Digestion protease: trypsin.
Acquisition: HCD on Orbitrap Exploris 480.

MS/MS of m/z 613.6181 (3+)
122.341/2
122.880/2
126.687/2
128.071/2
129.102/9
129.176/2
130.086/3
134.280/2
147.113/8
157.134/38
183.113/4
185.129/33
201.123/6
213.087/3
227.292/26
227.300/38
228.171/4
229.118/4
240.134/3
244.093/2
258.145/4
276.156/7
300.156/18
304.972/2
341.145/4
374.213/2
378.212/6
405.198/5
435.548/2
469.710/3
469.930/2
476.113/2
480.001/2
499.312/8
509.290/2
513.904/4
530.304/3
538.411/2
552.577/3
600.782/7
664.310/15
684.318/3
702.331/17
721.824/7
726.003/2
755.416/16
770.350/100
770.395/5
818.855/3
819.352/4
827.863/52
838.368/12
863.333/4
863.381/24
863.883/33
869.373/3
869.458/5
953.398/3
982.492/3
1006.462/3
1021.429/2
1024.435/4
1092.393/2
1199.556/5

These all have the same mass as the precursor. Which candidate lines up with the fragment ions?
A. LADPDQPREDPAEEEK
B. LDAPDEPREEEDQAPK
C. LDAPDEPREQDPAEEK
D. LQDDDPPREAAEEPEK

Answer: A, LADPDQPREDPAEEEK. Matched b and y ions stand at 12 for A, 7 for B, 9 for C and 5 for D.

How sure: confident, 99%
Peak identities: 129.102 -> y1-H2O, 130.086 -> y1-NH3, 147.113 -> y1, 157.134 -> a2, 185.129 -> b2, 213.087 -> internal DP, 244.093 -> internal DQ, 258.145 -> y2-H2O, 276.156 -> y2, 300.156 -> b3, 341.145 -> internal PDQ, 405.198 -> y3, 513.904 -> y13(3+), 664.310 -> y11(2+), 684.318 -> y6-H2O, 702.331 -> y6, 721.824 -> y12(2+), 770.350 -> y13(2+), 818.855 -> y14-H2O(2+), 819.352 -> y14-NH3(2+), 827.863 -> y14(2+), 863.381 -> y15(2+), 863.883 -> y15(2+)+i, 1199.556 -> y10